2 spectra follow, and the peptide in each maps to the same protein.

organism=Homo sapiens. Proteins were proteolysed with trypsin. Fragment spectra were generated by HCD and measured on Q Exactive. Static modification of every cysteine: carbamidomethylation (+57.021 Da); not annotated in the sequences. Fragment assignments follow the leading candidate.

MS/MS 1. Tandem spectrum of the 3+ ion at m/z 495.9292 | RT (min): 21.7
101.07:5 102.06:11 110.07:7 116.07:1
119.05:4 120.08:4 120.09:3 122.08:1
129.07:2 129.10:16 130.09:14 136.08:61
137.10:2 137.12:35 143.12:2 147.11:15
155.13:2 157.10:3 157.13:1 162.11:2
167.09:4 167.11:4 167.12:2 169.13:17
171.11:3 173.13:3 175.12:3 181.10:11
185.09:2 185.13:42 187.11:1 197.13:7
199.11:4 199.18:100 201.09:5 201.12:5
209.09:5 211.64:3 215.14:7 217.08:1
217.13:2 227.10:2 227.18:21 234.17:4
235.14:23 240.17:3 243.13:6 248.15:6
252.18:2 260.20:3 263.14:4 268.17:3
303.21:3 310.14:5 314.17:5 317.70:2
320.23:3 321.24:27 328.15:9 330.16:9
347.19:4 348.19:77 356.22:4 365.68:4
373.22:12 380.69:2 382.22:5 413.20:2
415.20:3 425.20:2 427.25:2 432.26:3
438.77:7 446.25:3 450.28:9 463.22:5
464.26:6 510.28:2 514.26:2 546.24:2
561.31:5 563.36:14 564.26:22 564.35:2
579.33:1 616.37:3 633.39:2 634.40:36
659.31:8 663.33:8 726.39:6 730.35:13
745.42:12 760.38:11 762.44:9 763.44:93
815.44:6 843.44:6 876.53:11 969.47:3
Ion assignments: y1 +R[Label:13C(6)15N(4)] (185.13), y2 +Y (348.19), y3 +D (463.22), y4 +T (564.26), y5 +V (663.33), y6 +P (760.38), y6++ (380.69), b2 +YV (263.14), b6 (726.39), y1-H2O (167.12), b3-NH3 (382.22), b5-H2O (579.33), a2 (235.14), int PTE-H2O (310.14), int PTE (328.15), int PVTD (413.20), int PTEP (425.20), Imm-E (102.06), Imm-Y (136.08)
Assignment: YVK[Label:13C(6)15N(2)]PTEPVTDYR[Label:13C(6)15N(4)] (prob. 0.99)

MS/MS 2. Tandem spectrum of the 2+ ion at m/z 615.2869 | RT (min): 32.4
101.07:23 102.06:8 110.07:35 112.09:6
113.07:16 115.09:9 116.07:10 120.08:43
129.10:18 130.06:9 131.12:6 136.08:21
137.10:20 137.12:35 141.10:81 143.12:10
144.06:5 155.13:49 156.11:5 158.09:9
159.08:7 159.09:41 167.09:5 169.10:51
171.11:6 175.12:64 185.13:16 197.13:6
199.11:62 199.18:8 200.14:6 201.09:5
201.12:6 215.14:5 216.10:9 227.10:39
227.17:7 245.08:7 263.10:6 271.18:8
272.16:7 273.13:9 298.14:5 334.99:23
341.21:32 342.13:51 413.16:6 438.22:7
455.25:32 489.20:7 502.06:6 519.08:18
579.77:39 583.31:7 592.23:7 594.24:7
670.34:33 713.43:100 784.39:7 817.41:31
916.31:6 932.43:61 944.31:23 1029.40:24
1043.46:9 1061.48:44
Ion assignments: y1 +K[Label:13C(6)15N(2)] (155.13), y2 +W (341.21), y3 +N (455.25), y4 +Q (583.31), y5 +S (670.34), y6 +F (817.41), y7 +D (932.43), y8 +E (1061.48), y9++ +P (579.77), b2 +AP (169.10), b3 +E (298.14), b4 +D (413.16), y1-H2O (137.12), y3-NH3 (438.22), y8-H2O (1043.46), a2 (141.10), int PE-CO (199.11), int SQ (216.10), int PE (227.10), int ED (245.08), int DF (263.10), int PED (342.13), int PEDF (489.20), Imm-Q (101.07), Imm-E (102.06), Imm-F (120.08), Imm-W (159.09)
Assignment: APEDFSQNWK[Label:13C(6)15N(2)] (prob. 0.99)

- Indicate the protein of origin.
  RNA exonuclease 4 (REXO4, Q9GZR2).

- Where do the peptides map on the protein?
  APEDFSQNWK (62-71), YVKPTEPVTDYR (279-290).

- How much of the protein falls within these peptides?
  The coverage comes to 22 of 422 residues, or 5%.